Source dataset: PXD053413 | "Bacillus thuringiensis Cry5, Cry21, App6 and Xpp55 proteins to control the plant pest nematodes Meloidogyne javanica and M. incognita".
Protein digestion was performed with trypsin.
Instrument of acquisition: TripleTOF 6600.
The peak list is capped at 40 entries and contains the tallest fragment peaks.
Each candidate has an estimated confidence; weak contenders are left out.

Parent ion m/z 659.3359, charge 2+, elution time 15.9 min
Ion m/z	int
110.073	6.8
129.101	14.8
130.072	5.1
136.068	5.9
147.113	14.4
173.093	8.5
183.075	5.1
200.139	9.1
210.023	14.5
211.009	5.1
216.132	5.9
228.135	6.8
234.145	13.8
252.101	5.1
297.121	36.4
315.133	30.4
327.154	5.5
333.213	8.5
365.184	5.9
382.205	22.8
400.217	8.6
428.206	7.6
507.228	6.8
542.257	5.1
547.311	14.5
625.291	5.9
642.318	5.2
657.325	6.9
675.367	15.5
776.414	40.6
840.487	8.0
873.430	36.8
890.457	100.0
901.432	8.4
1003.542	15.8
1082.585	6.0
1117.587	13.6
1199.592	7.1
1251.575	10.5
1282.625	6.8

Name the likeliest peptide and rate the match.
EANINTQDVVSK
Match probability: 0.99

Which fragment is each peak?
ion	m/z
y8	890.457
y7	776.414
y8-NH3	873.430
b3-H2O	297.121
b3	315.133
y9	1003.542
y6	675.367
y1-H2O	129.101
y5	547.311
y1	147.113
y2	234.145
y10	1117.587
int NI-CO	200.139
y3	333.213
a2	173.093
int NI	228.135
y2-H2O	216.132
b6-H2O	625.291
b5	542.257
b2-H2O	183.075

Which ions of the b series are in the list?
b3 and b5.

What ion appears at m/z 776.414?
You are looking at y7 at m/z 776.414, which corresponds to the last 7 residues (TQDVVSK), charge 1+.